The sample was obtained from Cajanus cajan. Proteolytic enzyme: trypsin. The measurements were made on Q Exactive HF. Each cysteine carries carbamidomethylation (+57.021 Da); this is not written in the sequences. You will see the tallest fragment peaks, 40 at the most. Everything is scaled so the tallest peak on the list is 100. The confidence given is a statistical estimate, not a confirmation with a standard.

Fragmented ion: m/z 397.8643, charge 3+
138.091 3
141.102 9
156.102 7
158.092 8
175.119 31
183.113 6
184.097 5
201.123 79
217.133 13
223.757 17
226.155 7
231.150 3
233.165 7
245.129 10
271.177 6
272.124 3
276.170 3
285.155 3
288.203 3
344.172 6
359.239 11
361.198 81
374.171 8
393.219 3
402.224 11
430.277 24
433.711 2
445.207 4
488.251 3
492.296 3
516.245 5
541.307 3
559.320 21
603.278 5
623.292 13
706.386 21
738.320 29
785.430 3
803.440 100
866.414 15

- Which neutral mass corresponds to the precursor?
  In daltons, 1190.571, from (m/z − 1.00728) × 3.

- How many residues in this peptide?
  Residue count: 9.

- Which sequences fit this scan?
  DLPKDFDWR (high)

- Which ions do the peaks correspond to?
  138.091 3 ?
141.102 9 ?
156.102 7 ?
158.092 8 y1-NH3
175.119 31 y1
183.113 6 ?
184.097 5 ?
201.123 79 a2
217.133 13 ?
223.757 17 ?
226.155 7 internal PK
231.150 3 ?
233.165 7 ?
245.129 10 ?
271.177 6 ?
272.124 3 ?
276.170 3 ?
285.155 3 ?
288.203 3 ?
344.172 6 y2-NH3
359.239 11 ?
361.198 81 y2
374.171 8 ?
393.219 3 ?
402.224 11 ?
430.277 24 ?
433.711 2 y6²⁺
445.207 4 ?
488.251 3 internal PKDF
492.296 3 ?
516.245 5 ?
541.307 3 ?
559.320 21 ?
603.278 5 internal PKDFD
623.292 13 y4
706.386 21 ?
738.320 29 y5
785.430 3 ?
803.440 100 ?
866.414 15 y6
Probable co-eluting peptide: LFKPFEAAIR (3+, m/z 397.90): y2 (288.203), y3 (359.239), y4 (430.277), y5 (559.320), y6 (706.386), y7 (803.440)